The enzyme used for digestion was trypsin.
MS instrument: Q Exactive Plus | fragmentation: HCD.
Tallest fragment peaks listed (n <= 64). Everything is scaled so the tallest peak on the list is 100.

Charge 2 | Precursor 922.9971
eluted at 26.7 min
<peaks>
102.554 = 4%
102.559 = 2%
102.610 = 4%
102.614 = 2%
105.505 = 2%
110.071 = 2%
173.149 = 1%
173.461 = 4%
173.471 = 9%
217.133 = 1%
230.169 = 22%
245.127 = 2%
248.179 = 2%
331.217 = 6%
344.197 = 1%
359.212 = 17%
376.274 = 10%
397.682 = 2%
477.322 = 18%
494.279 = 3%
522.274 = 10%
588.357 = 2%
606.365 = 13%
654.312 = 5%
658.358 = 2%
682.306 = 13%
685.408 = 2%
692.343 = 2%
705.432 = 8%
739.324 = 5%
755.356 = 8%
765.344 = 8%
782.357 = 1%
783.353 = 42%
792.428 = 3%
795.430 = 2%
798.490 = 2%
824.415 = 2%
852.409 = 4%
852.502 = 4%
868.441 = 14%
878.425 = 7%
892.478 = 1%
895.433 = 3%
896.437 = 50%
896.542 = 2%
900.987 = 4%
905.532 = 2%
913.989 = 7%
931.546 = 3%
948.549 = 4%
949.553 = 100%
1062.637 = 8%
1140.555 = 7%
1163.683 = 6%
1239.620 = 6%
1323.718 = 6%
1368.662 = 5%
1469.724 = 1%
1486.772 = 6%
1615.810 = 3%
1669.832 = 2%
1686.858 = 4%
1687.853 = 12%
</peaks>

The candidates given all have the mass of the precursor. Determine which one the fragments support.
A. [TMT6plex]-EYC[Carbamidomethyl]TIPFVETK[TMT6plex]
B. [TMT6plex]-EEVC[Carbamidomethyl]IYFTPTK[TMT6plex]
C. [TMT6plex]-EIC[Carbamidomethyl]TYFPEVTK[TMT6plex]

A, sequence [TMT6plex]-EYC[Carbamidomethyl]TIPFVETK[TMT6plex].

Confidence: 0.99
Peak identities: 217.133 internal PF-CO; 230.169 tag ion; 245.127 internal PF; 331.217 a1; 344.197 internal PFV; 359.212 b1; 376.274 y1; 477.322 y2; 494.279 a2; 522.274 b2; 588.357 y3-H2O; 606.365 y3; 654.312 a3; 682.306 b3; 705.432 y4; 755.356 a4; 765.344 b4-H2O; 783.353 b4; 852.502 y5; 868.441 a5; 878.425 b5-H2O; 896.437 b5; 913.989 precursor-H2O++; 931.546 y6-H2O; 949.553 y6; 1062.637 y7; 1140.555 b7; 1163.683 y8; 1239.620 b8; 1323.718 y9; 1368.662 b9; 1469.724 b10; 1486.772 y10